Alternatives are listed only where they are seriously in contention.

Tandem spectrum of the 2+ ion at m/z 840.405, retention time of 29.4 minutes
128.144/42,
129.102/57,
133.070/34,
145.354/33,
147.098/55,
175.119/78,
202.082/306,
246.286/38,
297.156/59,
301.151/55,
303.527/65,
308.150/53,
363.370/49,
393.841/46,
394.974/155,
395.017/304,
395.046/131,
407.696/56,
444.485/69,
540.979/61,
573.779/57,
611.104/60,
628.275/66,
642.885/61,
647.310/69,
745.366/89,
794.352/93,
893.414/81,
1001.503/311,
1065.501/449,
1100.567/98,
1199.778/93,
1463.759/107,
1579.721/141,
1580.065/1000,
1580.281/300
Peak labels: y1 +R (175.119), y5 (647.310), y6 +M(+15.99) (794.352), y7 +V (893.414), y9 +TA (1065.501), b2 +SN (202.082), b3 +V (301.151), y9-CH4SO (1001.503), y10-CH4SO (1100.567), y10-H2O^2 (573.779)
Sequences that fit:
- SNVNTVTAVM(+15.99)QENTR [0.99]
PTMs: oxidation on M10
Calculated monoisotopic mass: 1678.7944 Da
Bond coverage: 7 of 14
From protein: Vesicle-associated membrane protein 7 (IMP25, Q26586)
Position in protein: 132-146
Protein's organism: Schistosoma mansoni

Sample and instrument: Biological source: Schistosoma mansoni. Sample details: material: esophageal fragment; time: adult, 45 days after mouse infection. The protein sample was treated with trypsin for digestion.